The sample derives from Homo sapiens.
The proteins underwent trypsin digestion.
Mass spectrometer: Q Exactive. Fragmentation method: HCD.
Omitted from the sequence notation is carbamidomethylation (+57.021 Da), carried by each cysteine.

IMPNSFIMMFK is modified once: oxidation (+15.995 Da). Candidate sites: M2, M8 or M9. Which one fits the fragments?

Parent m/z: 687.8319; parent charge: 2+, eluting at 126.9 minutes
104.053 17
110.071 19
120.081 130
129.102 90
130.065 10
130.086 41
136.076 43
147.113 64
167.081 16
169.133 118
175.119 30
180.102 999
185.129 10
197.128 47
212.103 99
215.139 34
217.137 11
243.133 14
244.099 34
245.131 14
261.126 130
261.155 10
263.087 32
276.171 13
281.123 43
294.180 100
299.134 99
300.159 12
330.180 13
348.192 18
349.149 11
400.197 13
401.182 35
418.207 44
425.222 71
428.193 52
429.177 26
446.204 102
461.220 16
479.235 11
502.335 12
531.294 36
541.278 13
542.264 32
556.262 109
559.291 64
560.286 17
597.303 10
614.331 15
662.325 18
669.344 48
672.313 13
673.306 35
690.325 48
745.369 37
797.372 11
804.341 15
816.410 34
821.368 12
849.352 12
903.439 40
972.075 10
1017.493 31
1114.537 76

Site assignment: M2 (IM[Oxidation]PNSFIMMFK). Compatible with b2 at 261.126, y4 at 556.262 and y9 at 1114.537: M2. Not compatible: M8. With the modification on M2 there is a fit to b2 at 261.126, y4 at 556.262 and y9 at 1114.537; with it on M9 there is not.

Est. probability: 99%
Peak labels: [(104.053, "M immonium"), (120.081, "F immonium"), (129.102, "y1-H2O"), (130.086, "y1-NH3"), (147.113, "y1"), (197.128, "b2-CH4SO"), (261.126, "b2"), (276.171, "y2-H2O"), (281.123, "PNS-H2O internal"), (294.180, "y2"), (299.134, "PNS internal"), (330.180, "a3"), (348.192, "SFI internal"), (349.149, "NSF internal"), (400.197, "y6-NH3^2"), (425.222, "y3"), (446.204, "PNSF internal"), (479.235, "SFIM internal"), (556.262, "y4"), (669.344, "y5"), (690.325, "PNSFIM internal"), (816.410, "y6"), (903.439, "y7"), (1017.493, "y8"), (1114.537, "y9")]